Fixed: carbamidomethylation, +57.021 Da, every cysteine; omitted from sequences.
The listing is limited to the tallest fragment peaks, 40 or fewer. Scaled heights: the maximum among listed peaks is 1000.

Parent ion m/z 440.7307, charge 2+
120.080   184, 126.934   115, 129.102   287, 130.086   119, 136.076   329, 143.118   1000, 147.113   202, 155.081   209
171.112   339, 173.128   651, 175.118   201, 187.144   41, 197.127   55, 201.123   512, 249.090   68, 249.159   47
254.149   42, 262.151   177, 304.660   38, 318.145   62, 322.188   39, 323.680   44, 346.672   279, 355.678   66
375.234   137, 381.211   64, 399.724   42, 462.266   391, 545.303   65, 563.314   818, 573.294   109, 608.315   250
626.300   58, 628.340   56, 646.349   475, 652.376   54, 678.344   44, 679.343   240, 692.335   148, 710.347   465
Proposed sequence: GLM(ox)TSLSR (99%)
Mods: oxidation on M3
Calculated monoisotopic mass: 879.4484 Da
Mass error: -1.8 ppm
Bond coverage: 6 of 7
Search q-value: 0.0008
Stretches of unproven order: G1-L2
Peak identities: 143.118: a2 | 171.112: b2 | 173.128: internal SL-CO | 175.118: y1 | 201.123: internal SL | 249.090: internal M(ox)T | 254.149: b3-CH4SO | 262.151: y2 | 318.145: b3 | 323.680: y6-CH4SO²⁺ | 346.672: y6-H2O²⁺ | 355.678: y6²⁺ | 375.234: y3 | 462.266: y4 | 545.303: y5-H2O | 563.314: y5 | 646.349: y6-CH4SO | 692.335: y6-H2O | 710.347: y6

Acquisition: Peptides were produced with trypsin as the protease. Fragmentation technique: HCD.